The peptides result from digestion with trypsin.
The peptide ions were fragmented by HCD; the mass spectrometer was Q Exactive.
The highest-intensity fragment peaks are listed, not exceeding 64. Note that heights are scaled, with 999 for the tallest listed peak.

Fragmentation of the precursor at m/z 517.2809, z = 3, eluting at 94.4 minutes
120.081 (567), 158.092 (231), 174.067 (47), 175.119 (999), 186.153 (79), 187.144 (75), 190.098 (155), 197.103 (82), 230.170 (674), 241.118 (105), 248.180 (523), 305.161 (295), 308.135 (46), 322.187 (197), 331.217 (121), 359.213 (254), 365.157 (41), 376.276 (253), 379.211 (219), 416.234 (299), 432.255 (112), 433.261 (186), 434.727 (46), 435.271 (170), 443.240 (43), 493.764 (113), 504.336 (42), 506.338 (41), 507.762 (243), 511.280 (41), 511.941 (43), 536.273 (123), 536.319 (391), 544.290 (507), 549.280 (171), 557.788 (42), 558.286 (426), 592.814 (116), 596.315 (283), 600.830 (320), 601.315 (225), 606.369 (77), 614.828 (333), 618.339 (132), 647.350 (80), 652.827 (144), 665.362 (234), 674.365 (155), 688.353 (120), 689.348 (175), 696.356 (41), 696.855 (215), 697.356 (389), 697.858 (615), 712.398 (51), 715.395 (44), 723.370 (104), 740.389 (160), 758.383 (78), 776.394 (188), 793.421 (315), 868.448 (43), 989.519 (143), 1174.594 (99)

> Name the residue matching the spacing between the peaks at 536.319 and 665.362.
The spacing comes out at 129.043. That corresponds to glutamate (E), residue mass 129.043.

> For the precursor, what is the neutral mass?
Applying (m/z − 1.00728) × 3 yields 1548.821 Da.

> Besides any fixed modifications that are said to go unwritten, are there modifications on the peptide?
Yes, specifically a TMT 6/10/11-plex tag on the N-terminus.

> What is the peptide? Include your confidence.
[TMT6plex]-EGQGRQETLFR
Assignment confidence: 0.99
Runners-up: none

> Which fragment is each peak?
120.081: Imm-F, 158.092: y1-NH3, 175.119: y1, 230.170: cleaved tag, 305.161: y2-NH3, 322.187: y2, 331.217: a1, 359.213: b1, 379.211: b5++, 416.234: b2, 434.727: b6-NH3++, 435.271: y3, 443.240: b6++, 507.762: b7++, 511.280: p-H2O+++, 536.319: y4, 544.290: b3, 549.280: b8-H2O++, 558.286: b8++, 596.315: y10++, 601.315: b4, 614.828: b9++, 647.350: y5-H2O, 665.362: y5, 740.389: b5-NH3, 776.394: y6-NH3, 793.421: y6, 868.448: b6-NH3, 989.519: y8-NH3, 1174.594: y10-NH3

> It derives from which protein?
Tumor necrosis factor ligand superfamily member 13 (TNFSF13, O75888), residues 185 to 195; the same sequence is also encoded elsewhere (other genes: 1).

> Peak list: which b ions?
b1, b2, b3, b4, b5, b6, b7, b8 and b9.

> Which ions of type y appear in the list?
y1, y2, y3, y4, y5, y6 and y10.

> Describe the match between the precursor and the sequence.
Calculated m/z: 517.2810; error: -0.2 ppm.